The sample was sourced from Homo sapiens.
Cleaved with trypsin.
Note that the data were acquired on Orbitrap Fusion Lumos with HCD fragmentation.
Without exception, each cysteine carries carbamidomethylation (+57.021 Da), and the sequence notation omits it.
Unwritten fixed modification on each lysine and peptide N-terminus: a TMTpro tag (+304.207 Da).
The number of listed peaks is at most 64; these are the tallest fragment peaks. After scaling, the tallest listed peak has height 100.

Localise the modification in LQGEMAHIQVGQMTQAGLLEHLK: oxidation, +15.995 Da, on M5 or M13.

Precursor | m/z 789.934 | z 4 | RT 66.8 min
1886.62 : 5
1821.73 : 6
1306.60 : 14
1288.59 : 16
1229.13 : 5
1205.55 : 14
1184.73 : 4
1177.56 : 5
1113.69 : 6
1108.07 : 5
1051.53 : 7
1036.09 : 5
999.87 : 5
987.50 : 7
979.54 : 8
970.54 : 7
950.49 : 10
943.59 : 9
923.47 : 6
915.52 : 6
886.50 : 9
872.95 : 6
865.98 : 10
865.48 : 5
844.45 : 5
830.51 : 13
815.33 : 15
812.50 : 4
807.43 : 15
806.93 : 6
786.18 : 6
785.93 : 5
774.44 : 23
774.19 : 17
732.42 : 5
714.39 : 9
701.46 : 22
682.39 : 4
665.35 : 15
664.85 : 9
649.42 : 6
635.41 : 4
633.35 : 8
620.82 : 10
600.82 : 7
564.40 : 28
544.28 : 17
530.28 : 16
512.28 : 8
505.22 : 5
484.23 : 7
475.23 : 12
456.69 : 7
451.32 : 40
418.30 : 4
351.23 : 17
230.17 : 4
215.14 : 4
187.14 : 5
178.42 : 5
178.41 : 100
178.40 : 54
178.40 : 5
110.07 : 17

What is seen for b7^2+ at 544.28, b9^2+ at 664.85 and b6 at 950.49 fits M5 and does not fit M13. Modification site M5, peptide LQGEM(+15.99)AHIQVGQMTQAGLLEHLK.

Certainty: 99%
Peak labels: 110.07 = imm(H), 351.23 = y3^2+, 418.30 = b1, 451.32 = y1, 544.28 = b7^2+, 564.40 = y2, 600.82 = b8^2+, 664.85 = b9^2+, 701.46 = y3, 714.39 = b10^2+, 732.42 = b4, 806.93 = b12^2+, 812.50 = y4-H2O, 830.51 = y4, 865.48 = y13^2+, 865.98 = y13^2+ isotope, 886.50 = b6-CH4SO, 943.59 = y5, 950.49 = b6, 970.54 = y15-NH3^2+, 1113.69 = y7, 1184.73 = y8